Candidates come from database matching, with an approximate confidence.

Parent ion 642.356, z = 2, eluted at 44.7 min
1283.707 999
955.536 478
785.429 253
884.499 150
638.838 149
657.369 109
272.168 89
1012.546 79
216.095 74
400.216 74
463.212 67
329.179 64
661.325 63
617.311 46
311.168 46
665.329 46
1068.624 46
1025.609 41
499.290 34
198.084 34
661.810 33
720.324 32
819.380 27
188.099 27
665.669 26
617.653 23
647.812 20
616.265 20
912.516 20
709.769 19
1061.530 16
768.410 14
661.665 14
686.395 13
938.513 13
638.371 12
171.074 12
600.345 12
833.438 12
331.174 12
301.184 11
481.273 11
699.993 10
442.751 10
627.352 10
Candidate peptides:
* NTIAVQGTNIPR: 0.99
Modifications: none
Elemental formula: C54H94N18O18
Matched intensity: 78%
Backbone bonds with an ion: 8 of 11
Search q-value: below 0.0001
Protein: DNA primase DnaG (dnaG, A0A1N5W8K3)
Location: 193-204
Organism: Cuniculiplasma divulgatum
Peak identities:
y2	272.17
y5	600.35
y6	657.37
y8	884.50
y8^2	442.75
y9	955.54
y10	1068.62
b2	216.10
b3	329.18
b4	400.22
b5	499.29
b6	627.35
b8	785.43
b10	1012.55
y7-17	768.41
y9-17	938.51
b2-18	198.08
b3-18	311.17
b5-18	481.27
a2	188.10
a3	301.18
prec	1283.71

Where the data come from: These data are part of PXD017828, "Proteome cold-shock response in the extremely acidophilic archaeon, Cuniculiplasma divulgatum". The biological material was derived from Cuniculiplasma divulgatum. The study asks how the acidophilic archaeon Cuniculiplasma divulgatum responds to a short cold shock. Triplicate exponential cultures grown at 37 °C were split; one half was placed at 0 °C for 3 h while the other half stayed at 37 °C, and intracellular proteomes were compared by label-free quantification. Cells bead-beaten in ammonium bicarbonate with protease inhibitors; RapiGest denaturation, DTT/iodoacetamide, overnight trypsin digestion; glycophosphorylase B standard spiked; nanoACQUITY UPLC with SYNAPT G2-Si label-free quantification. Protein digestion was performed with trypsin.